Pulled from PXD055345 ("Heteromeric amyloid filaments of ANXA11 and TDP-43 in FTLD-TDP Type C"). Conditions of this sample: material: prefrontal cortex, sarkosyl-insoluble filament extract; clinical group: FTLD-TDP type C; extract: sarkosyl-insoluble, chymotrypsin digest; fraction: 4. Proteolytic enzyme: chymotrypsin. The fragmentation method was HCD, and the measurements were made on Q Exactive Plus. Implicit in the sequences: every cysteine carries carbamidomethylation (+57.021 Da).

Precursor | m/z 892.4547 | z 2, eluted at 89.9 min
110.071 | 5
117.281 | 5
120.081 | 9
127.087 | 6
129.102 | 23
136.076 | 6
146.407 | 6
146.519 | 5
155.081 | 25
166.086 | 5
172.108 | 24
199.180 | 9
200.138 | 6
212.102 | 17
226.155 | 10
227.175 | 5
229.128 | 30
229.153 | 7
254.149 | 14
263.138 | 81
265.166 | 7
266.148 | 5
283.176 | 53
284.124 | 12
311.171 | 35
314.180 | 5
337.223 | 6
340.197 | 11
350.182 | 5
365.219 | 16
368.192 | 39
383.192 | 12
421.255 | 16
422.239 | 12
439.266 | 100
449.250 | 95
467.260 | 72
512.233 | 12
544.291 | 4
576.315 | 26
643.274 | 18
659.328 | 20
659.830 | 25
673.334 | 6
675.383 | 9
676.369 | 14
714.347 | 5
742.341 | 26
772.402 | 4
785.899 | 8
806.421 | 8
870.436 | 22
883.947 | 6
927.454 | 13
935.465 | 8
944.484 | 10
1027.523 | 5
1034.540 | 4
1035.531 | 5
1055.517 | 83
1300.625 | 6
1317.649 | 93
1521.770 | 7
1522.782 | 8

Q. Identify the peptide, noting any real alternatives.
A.
#1 GVGPGVPGEVEMVKGQPF (0.99)

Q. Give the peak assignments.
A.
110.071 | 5 none
117.281 | 5 none
120.081 | 9 imm. F
127.087 | 6 internal GP-CO
129.102 | 23 a2
136.076 | 6 none
146.407 | 6 none
146.519 | 5 none
155.081 | 25 internal GP
166.086 | 5 y1
172.108 | 24 none
199.180 | 9 none
200.138 | 6 none
212.102 | 17 internal GPG
226.155 | 10 none
227.175 | 5 none
229.128 | 30 none
229.153 | 7 none
254.149 | 14 internal VGP
263.138 | 81 y2
265.166 | 7 none
266.148 | 5 none
283.176 | 53 a4
284.124 | 12 internal PGE
311.171 | 35 b4
314.180 | 5 internal KGQ
337.223 | 6 none
340.197 | 11 a5
350.182 | 5 b5-H2O
365.219 | 16 none
368.192 | 39 b5
383.192 | 12 internal VPGE
421.255 | 16 none
422.239 | 12 none
439.266 | 100 a6
449.250 | 95 b6-H2O
467.260 | 72 b6
512.233 | 12 internal PGEVE
544.291 | 4 none
576.315 | 26 y5
643.274 | 18 internal PGEVEM
659.328 | 20 y12++
659.830 | 25 y12++ isotope
673.334 | 6 none
675.383 | 9 y6
676.369 | 14 none
714.347 | 5 none
742.341 | 26 none
772.402 | 4 none
785.899 | 8 y15++
806.421 | 8 y7
870.436 | 22 none
883.947 | 6 prec-NH3++
927.454 | 13 none
935.465 | 8 y8
944.484 | 10 none
1027.523 | 5 none
1034.540 | 4 y9
1035.531 | 5 none
1055.517 | 83 none
1300.625 | 6 y12-NH3
1317.649 | 93 y12
1521.770 | 7 b16
1522.782 | 8 b16 isotope

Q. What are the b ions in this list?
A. b4, b5, b6 and b16.

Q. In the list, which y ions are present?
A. y1, y2, y5, y6, y7, y8, y9, y12 and y15.